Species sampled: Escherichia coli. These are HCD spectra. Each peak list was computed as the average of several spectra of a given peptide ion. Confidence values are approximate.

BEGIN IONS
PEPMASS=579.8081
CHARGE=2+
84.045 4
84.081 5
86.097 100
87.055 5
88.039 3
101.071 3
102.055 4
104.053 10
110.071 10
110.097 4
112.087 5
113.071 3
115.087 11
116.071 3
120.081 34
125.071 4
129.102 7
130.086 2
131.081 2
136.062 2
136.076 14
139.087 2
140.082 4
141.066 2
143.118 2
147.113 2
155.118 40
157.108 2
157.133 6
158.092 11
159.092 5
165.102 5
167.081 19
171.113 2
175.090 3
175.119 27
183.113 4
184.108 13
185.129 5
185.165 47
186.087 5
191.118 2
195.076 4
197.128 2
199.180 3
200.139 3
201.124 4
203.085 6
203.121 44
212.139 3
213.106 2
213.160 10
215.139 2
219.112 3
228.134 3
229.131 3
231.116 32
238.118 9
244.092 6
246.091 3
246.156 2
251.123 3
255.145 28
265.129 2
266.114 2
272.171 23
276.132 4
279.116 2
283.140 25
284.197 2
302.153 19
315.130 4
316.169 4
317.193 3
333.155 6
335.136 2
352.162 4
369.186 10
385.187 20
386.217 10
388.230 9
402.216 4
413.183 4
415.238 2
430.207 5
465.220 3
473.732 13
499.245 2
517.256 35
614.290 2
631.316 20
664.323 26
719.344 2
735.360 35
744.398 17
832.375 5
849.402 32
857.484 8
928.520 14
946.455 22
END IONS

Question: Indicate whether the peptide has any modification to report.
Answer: No, none.

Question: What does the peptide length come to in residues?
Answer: A total of 10 residues.

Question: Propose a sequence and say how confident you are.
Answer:
  IVPNAFMNPR (prob. 0.99)

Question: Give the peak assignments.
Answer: 86.097 immonium L/I | 87.055 immonium N | 104.053 immonium M | 112.087 immonium R-NH3 | 120.081 immonium F | 157.108 y1-H2O | 158.092 y1-NH3 | 175.119 y1 | 185.165 a2 | 186.087 internal NA | 191.118 internal AF-CO | 197.128 internal VP | 213.160 b2 | 219.112 internal AF | 246.091 internal MN | 251.123 internal FM-CO | 255.145 y2-NH3 | 272.171 y2 | 279.116 internal FM | 283.140 internal PNA | 333.155 internal NAF | 369.186 y3-NH3 | 386.217 y3 | 430.207 internal PNAF | 465.220 y8-NH3++ | 473.732 y8++ | 499.245 y4-H2O | 517.256 y4 | 664.323 y5 | 735.360 y6 | 832.375 y7-NH3 | 849.402 y7 | 946.455 y8

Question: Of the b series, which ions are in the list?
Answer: b2.

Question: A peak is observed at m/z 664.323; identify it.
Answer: That's y5 at m/z 664.323, in other words the last 5 residues (FMNPR), charge 1+.

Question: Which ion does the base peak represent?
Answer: For m/z 86.097, the assignment is immonium L/I: the immonium ion of leucine or isoleucine.